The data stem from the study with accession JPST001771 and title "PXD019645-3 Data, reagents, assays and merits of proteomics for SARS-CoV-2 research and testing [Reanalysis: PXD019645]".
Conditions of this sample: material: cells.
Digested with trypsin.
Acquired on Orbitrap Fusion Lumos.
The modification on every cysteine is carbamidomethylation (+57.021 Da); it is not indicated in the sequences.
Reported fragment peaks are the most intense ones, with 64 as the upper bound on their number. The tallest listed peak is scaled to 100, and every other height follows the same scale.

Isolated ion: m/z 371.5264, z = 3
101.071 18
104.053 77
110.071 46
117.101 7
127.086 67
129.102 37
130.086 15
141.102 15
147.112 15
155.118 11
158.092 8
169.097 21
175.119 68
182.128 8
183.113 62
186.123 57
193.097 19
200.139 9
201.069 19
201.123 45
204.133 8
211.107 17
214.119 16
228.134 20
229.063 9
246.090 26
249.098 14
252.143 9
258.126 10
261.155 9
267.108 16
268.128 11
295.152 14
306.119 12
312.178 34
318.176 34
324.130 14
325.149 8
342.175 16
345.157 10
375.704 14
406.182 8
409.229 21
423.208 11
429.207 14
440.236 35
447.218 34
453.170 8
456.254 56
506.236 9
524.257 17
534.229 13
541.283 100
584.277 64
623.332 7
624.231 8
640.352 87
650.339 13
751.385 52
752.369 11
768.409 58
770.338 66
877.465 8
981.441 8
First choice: MNVQVTQHR
Assignment confidence: confident
PTMs: none; Formula: C45H77N17O14S; Calculated mass: 1111.5557 Da; Bond coverage: 7 of 8; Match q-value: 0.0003; Order not shown by the fragments: M1-N2
Annotated peaks:
175.119  y1
312.178  y2
440.236  y3
541.283  y4
640.352  y5
768.409  y6
246.090  b2
345.157  b3
158.092  y1-NH3
295.152  y2-NH3
423.208  y3-NH3
524.257  y4-NH3
751.385  y6-NH3
375.704  y6-H2O^2+
229.063  b2-NH3
183.113  VT-H2O internal
186.123  NV-CO internal
200.139  VQ-CO internal
201.123  VT internal
214.119  NV internal
228.134  VQ internal
342.175  NVQ internal
101.071  imm Q
104.053  imm M
110.071  imm H